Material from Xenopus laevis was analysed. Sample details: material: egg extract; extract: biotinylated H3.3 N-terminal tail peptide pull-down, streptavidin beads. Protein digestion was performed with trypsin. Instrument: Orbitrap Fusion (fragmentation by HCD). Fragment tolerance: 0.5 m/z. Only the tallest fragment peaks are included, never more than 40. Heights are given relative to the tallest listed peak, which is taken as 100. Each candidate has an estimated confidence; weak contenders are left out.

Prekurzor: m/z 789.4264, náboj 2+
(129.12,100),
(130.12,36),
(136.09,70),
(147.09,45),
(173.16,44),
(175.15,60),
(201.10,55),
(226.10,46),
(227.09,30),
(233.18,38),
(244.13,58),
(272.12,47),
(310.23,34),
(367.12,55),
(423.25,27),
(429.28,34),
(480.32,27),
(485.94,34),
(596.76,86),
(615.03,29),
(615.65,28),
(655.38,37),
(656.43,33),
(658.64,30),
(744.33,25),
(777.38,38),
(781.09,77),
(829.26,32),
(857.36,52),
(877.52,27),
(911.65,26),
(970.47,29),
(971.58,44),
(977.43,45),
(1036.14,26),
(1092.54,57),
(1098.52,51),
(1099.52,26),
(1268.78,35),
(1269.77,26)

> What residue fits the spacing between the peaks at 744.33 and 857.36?
The match is leucine or isoleucine (L/I): gap 113.03, residue mass 113.08.

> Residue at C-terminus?
Lysine, symbol K.

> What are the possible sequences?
{"RNAAEAMLLQLGYK": "99%"}

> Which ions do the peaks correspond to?
mz,ion
129.12,a1
136.09,immonium Y
367.12,y3
857.36,b8
1098.52,b10
147.09,y1
1268.78,b12
485.94,b9(2+)
429.28,b8(2+)
310.23,y2
970.47,b9
480.32,y4
1269.77,b12+i
1099.52,b10+i
744.33,b7

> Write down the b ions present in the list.
b7, b8, b9, b10 and b12.

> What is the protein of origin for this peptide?
Double-stranded RNA-binding protein Staufen homolog 2 (stau2.L, A0A8J1KVT6), residues 474 to 487 (shared; other genes: 2).

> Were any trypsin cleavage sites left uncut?
Yes; the enzyme missed 1, after R1.

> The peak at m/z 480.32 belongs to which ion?
m/z 480.32: y4, the last 4 residues (LGYK), charge 1+.